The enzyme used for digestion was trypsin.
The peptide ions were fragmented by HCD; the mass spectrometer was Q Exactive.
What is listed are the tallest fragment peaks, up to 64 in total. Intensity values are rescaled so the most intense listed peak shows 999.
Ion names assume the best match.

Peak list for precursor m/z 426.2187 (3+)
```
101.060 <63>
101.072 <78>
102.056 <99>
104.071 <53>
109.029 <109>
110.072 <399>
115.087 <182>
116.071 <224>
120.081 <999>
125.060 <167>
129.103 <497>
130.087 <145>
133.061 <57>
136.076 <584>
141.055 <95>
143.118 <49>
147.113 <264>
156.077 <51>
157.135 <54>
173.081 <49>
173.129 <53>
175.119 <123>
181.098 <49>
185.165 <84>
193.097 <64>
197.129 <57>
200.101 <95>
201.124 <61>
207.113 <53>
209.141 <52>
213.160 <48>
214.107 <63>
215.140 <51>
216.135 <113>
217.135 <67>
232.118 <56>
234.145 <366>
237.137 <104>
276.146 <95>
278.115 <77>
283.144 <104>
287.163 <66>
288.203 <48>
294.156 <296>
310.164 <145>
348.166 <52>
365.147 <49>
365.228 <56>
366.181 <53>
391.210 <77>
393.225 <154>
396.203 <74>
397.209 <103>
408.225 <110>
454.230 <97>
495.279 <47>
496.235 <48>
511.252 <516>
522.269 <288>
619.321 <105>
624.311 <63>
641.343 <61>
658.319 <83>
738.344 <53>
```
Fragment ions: 102.056: imm(E), 110.072: imm(H), 120.081: imm(F), 129.103: a2, 130.087: y1-NH3, 136.076: imm(Y), 147.113: y1, 209.141: VH-CO internal, 216.135: y2-H2O, 234.145: y2, 237.137: VH internal, 276.146: b3-H2O, 278.115: GGY internal, 294.156: b3, 310.164: b6^2, 348.166: HVE-H2O internal, 365.147: GGYS internal, 365.228: a4, 366.181: HVE internal, 393.225: b4, 397.209: y3, 454.230: y4, 511.252: y5, 522.269: b5, 619.321: b6, 658.319: y6, 738.344: y7-NH3
Putative IDs: {"GVHVEPFGGYSK": "near certain"}
Modifications: none; Elemental formula: C59H85N15O17; Calculated mass: 1275.6248 Da; Share of listed intensity explained: 67%; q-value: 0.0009; Measured neutral mass: 1275.634 Da; Cleavage: one end was not made by the enzyme; Residues the ladder does not order: G1-H3